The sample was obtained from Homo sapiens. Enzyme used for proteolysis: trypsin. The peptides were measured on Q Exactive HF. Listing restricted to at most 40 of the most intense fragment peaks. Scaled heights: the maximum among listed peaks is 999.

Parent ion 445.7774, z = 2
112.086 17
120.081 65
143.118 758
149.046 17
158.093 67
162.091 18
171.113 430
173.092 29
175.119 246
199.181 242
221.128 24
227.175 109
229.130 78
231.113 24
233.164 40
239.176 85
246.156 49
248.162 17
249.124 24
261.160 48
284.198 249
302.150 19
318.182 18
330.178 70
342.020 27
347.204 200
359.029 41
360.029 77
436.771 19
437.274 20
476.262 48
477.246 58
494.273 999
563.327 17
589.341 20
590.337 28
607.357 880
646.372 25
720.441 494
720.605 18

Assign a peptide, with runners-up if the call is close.
GLLLFTAR
Match confidence: near certain, 99%

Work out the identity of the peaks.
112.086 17 imm. R-NH3
120.081 65 imm. F
143.118 758 a2
149.046 17 ?
158.093 67 y1-NH3
162.091 18 ?
171.113 430 b2
173.092 29 internal TA
175.119 246 y1
199.181 242 internal LL-CO
221.128 24 internal FT-CO
227.175 109 internal LL
229.130 78 y2-NH3
231.113 24 internal FT-H2O
233.164 40 internal LF-CO
239.176 85 ?
246.156 49 y2
248.162 17 ?
249.124 24 internal FT
261.160 48 internal LF
284.198 249 b3
302.150 19 ?
318.182 18 ?
330.178 70 y3-NH3
342.020 27 ?
347.204 200 y3
359.029 41 ?
360.029 77 ?
436.771 19 prec-H2O^2+
437.274 20 prec-H2O^2+ isotope
476.262 48 y4-H2O
477.246 58 y4-NH3
494.273 999 y4
563.327 17 ?
589.341 20 y5-H2O
590.337 28 ?
607.357 880 y5
646.372 25 ?
720.441 494 y6
720.605 18 ?

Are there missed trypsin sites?
Zero.